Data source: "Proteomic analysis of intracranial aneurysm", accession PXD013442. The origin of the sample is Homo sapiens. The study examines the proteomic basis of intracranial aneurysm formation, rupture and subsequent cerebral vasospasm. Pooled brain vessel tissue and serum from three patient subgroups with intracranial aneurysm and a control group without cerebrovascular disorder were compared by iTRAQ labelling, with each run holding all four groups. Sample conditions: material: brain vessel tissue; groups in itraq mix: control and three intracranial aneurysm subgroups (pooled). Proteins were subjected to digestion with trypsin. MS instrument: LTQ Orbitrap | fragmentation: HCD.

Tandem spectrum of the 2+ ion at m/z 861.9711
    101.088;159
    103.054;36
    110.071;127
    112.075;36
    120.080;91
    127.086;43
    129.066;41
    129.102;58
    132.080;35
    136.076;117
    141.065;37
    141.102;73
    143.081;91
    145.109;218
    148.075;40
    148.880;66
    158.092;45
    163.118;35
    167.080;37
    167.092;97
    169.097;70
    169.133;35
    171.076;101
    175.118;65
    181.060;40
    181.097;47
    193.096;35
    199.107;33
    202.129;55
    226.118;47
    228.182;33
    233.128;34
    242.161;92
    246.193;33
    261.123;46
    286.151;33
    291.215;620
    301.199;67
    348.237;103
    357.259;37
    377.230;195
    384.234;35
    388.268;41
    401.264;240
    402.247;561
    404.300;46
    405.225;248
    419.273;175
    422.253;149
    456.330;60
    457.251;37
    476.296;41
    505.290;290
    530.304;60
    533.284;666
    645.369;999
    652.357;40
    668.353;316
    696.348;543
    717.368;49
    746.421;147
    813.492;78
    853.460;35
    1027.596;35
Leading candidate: [iTRAQ4plex]-PYQYPALTPEQK[iTRAQ4plex] 0.99
PTMs: an iTRAQ 4-plex tag on the N-terminus and an iTRAQ 4-plex tag on K12
Molecular formula: C75[13C]6H123N17[15N]2O22
Bonds covered: 8 of 11
Measured neutral mass: 1721.928 Da
Residues whose order the peaks leave open: P5-L7, P9-E10
Assigned peaks: 291.22 y1, 419.27 y2, 645.37 y4, 746.42 y5, 1027.60 y8, 242.16 b1, 405.23 b2, 533.28 b3, 696.35 b4, 401.26 y2-H2O, 402.25 y2-NH3, 530.30 y3-H2O, 377.23 a2, 505.29 a3, 668.35 a4, 853.46 precursor-NH3++, 141.10 internal PA-CO, 169.10 internal PA, 181.10 internal TP-H2O, 199.11 internal TP, 233.13 internal YP-CO, 261.12 internal YP, 136.08 Imm-Y, 145.11 intact tag